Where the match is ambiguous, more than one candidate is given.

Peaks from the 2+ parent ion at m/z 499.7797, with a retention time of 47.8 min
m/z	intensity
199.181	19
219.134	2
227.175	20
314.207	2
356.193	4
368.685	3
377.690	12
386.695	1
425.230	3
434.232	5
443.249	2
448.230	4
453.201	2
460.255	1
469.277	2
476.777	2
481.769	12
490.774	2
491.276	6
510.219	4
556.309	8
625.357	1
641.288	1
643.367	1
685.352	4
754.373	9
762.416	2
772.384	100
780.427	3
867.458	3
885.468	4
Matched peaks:
* 219.134 = y2 +SL
* 356.193 = y3 +H
* 469.277 = y4 +L
* 556.309 = y5 +S
* 685.352 = y6 +E
* 772.384 = y7 +S
* 386.695 = y7(2+)
* 885.468 = y8 +L
* 227.175 = b2 +IL
* 314.207 = b3 +S
* 443.249 = b4 +E
* 643.367 = b6 +SL
* 780.427 = b7 +H
* 867.458 = b8 +S
* 434.232 = b8(2+)
* 754.373 = y7-H2O
* 377.690 = y7-H2O(2+)
* 625.357 = b6-H2O
* 762.416 = b7-H2O
* 425.230 = b8-H2O(2+)
* 199.181 = a2
* 490.774 = parent-H2O(2+)
Best match: ILSESLHSL
ID confidence: secure, 99%
Modified residues: none
Formula: C44H75N11O15
Calculated monoisotopic mass: 997.5444 Da
Backbone bonds with an ion: 8 of 8
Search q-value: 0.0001
From protein: TELO2-interacting protein 1 homolog (TTI1, O43156)
Protein positions: 373-381
Organism: Homo sapiens

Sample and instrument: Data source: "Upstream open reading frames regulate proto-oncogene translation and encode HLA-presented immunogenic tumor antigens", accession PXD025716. The material is from Homo sapiens. Experimental condition: material: CD34-enriched hematopoietic progenitor cells from mobilized blood; clinical group: benign (no hematological malignancy); extract: HLA class I peptides (W6/32 immunoaffinity); method: nano-LC-MS/MS, Orbitrap Fusion Lumos, CID, positive. Enzyme field: none; sample not digested. Ion dissociation was performed by CID.